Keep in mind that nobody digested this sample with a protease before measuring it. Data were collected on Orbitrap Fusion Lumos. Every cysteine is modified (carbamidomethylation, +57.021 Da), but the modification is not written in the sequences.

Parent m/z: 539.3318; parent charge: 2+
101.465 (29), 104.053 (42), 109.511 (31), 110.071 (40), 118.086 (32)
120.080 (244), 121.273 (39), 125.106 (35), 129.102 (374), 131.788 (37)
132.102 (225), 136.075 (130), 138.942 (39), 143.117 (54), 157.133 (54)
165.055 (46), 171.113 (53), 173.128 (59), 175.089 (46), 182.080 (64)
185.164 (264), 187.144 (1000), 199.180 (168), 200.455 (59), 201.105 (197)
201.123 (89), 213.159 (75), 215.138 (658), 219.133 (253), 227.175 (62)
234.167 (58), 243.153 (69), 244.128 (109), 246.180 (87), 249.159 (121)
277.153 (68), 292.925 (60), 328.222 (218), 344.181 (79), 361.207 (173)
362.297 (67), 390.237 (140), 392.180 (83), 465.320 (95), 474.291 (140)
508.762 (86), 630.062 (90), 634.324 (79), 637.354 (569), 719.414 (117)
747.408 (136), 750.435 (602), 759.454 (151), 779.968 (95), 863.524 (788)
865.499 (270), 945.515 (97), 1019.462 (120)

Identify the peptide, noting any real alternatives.
TLIIYLDKV [0.99]

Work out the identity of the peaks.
{"y1": 118.086, "immonium Y": 136.075, "a2": 187.144, "int(LI-CO)": 199.180, "b2": 215.138, "int(LI)": 227.175, "int(DK)": 244.128, "y2": 246.180, "int(IY-CO)": 249.159, "int(IY)": 277.153, "b3": 328.222, "y3-NH3": 344.181, "y3": 361.207, "int(IIY)": 390.237, "int(YLD)": 392.180, "y4": 474.291, "y5": 637.354, "y6": 750.435, "y7": 863.524}

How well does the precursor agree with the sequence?
The theoretical value, m/z 539.3314, yields a relative error of +0.8 ppm.

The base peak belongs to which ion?
The peak at m/z 187.144 is the ion a2, which here means the first 2 residues (TL), charge 1+, minus CO.

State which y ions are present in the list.
y1, y2, y3, y4, y5, y6 and y7.